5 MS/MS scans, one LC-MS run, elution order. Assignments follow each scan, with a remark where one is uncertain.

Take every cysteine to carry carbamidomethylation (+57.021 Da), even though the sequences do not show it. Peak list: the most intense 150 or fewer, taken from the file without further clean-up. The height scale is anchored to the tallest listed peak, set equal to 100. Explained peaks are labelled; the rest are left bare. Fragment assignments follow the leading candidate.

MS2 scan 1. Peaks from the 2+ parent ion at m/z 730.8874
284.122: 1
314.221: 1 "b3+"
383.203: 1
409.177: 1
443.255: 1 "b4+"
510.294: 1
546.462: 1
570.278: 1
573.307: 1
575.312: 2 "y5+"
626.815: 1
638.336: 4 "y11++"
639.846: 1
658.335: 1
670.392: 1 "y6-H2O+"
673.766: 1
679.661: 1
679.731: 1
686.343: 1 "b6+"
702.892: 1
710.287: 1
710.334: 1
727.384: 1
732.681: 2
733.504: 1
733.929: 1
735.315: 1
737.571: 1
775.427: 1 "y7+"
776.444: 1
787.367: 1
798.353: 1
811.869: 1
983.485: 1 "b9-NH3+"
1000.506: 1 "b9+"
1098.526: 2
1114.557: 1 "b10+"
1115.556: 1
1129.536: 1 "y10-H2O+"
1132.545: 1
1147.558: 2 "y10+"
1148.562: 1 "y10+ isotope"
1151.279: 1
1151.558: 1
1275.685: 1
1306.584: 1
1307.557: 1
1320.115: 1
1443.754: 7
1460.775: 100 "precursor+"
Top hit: GKKEENSINNSLK - 90%
Theoretical neutral mass: 1459.7631 Da

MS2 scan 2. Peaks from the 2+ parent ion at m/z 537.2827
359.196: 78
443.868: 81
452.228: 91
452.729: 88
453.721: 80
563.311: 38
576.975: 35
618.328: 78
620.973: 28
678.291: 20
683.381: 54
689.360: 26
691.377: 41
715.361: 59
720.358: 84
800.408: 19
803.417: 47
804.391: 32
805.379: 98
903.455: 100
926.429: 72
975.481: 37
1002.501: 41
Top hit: not identified

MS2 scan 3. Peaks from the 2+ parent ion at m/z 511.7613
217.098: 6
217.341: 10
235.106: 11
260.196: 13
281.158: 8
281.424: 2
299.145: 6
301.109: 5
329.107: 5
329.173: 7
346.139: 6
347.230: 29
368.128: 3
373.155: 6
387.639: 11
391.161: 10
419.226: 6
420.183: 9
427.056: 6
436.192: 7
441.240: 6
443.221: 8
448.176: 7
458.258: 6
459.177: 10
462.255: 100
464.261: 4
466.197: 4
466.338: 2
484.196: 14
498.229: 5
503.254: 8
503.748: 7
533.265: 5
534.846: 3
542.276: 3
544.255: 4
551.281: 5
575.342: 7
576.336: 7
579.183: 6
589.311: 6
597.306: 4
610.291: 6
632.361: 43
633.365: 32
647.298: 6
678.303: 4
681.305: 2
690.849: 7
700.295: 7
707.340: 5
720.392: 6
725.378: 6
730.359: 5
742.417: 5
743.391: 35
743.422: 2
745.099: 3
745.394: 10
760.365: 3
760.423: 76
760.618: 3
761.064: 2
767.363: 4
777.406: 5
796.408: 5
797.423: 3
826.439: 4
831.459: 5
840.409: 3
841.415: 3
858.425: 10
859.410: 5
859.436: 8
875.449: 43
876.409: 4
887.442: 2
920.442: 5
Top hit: no confident match

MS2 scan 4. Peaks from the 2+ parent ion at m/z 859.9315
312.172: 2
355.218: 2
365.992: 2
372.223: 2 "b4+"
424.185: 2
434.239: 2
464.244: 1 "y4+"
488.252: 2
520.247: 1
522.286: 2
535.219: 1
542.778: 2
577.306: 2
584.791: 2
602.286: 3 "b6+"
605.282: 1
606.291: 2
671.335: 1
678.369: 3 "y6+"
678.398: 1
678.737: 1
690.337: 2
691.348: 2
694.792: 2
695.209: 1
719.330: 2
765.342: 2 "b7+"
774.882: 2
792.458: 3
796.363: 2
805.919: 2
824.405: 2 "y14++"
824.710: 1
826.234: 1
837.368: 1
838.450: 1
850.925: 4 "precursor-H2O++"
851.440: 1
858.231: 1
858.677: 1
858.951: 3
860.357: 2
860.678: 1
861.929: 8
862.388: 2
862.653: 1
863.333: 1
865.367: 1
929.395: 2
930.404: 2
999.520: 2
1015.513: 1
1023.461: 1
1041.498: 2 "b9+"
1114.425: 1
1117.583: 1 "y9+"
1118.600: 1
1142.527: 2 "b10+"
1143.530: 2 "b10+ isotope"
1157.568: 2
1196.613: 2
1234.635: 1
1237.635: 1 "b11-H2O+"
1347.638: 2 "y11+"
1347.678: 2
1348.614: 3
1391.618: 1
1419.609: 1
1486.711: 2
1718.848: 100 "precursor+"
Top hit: ATKADDYYITITESK - 90%
Theoretical neutral mass: 1717.8410 Da

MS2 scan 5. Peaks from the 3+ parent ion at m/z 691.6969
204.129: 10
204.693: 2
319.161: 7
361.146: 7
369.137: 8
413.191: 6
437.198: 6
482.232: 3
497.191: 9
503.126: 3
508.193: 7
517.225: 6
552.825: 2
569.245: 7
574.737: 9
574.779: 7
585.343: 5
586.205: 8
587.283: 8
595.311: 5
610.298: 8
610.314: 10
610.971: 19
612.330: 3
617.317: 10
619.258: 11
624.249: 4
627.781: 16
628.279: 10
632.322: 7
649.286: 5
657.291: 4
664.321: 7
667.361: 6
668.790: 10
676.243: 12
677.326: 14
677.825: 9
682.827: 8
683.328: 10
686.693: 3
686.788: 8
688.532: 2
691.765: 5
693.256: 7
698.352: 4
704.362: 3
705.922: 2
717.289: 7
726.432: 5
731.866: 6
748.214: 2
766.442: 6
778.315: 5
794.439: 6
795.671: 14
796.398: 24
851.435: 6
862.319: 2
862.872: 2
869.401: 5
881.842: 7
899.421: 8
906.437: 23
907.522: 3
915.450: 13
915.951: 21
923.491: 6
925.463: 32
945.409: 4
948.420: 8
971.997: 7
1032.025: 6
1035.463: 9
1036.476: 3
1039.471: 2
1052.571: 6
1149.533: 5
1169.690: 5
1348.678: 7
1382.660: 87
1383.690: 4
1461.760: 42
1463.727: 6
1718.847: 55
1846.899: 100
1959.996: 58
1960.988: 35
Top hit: no peptide assigned

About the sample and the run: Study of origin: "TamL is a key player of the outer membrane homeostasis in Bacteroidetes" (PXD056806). The material is from Flavobacterium johnsoniae. The peptides result from digestion with trypsin. Spectrometer: timsTOF Pro.